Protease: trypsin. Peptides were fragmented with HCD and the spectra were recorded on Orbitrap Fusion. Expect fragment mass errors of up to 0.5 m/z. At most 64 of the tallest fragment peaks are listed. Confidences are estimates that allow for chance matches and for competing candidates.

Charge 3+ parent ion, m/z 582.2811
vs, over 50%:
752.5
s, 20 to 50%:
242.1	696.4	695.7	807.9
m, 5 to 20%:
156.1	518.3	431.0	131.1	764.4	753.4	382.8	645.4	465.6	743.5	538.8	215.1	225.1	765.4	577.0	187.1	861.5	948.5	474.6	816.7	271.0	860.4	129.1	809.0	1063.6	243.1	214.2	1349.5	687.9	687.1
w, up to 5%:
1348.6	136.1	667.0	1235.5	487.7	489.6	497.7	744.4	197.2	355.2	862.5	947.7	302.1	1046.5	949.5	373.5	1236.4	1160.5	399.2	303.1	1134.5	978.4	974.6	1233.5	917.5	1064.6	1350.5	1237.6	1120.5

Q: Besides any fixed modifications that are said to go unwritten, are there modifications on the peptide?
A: No, nothing to report.

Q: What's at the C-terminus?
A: Histidine [H].

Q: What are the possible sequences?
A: LQITENGEFRNTADH (confident, 99%)

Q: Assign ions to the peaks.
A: y1 (156.1); y2 (271.0); y2 2+ (136.1); y7 (860.4); y7 2+ (431.0); y9 (1046.5); y10 (1160.5); y11 2+ (645.4); y12 2+ (695.7); y13 2+ (752.5); y14 2+ (816.7); b2 (242.1); b3 (355.2); y13-H2O 2+ (743.5); b2-NH3 (225.1); a2 (214.2)

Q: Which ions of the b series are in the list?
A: b2 and b3.

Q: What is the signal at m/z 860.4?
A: The ion y7 accounts for m/z 860.4: the last 7 residues (FRNTADH), charge 1+.

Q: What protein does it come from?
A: Ras/Rap GTPase-activating protein SynGAP (Syngap1, F6SEU4), residues 1326 to 1340.